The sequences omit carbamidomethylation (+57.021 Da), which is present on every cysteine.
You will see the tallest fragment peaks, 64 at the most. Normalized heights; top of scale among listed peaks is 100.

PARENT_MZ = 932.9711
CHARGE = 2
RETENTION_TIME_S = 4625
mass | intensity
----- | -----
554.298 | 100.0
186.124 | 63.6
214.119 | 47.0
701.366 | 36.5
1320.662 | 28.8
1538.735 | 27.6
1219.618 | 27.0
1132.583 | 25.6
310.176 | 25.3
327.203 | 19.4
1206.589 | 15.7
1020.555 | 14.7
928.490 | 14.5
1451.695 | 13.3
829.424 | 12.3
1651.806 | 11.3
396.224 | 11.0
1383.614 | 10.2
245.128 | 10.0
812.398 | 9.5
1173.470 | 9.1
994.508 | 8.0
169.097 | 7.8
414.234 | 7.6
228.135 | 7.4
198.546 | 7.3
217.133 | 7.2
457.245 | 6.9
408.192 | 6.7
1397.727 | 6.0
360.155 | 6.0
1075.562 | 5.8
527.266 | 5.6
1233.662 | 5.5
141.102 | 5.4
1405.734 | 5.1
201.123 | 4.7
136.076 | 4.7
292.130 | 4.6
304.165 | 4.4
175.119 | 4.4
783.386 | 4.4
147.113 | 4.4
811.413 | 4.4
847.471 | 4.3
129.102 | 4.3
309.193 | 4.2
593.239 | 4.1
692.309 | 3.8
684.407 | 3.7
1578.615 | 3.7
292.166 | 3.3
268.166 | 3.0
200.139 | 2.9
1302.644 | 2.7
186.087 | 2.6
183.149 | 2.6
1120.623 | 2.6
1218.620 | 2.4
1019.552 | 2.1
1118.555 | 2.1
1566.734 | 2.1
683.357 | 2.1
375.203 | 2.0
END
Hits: {"NVLSMTSGFVQFPFYK": 0.99}
Mods: none | Elemental formula: C89H129N19O23S | Calculated monoisotopic mass: 1863.9229 Da | Cleavages seen: 14 of 15 | Observed mass: 1863.928 Da | Order not fixed by the main ion series: N1-V2
What each peak is:
mz,ion
147.113,y1
310.176,y2
457.245,y3
554.298,y4
701.366,y5
829.424,y6
928.490,y7
1075.562,y8
1132.583,y9
1219.618,y10
1320.662,y11
1451.695,y12
1538.735,y13
1651.806,y14
214.119,b2
327.203,b3
414.234,b4
129.102,y1-H2O
292.166,y2-H2O
812.398,y6-NH3
1302.644,y11-H2O
309.193,b3-H2O
396.224,b4-H2O
527.266,b5-H2O
186.124,a2
200.139,internal-VQ-CO
201.123,internal-LS
217.133,internal-FP-CO
228.135,internal-VQ
245.128,internal-FP
292.130,internal-SGF
304.165,internal-GFV
375.203,internal-FVQ
408.192,internal-PFY
136.076,imm. Y

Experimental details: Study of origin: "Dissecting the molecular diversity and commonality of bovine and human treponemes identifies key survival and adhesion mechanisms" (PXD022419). Sample conditions: organism: Treponema phagedenis; material: cell pellet. Enzymatic digestion was performed using trypsin. Run on Q Exactive.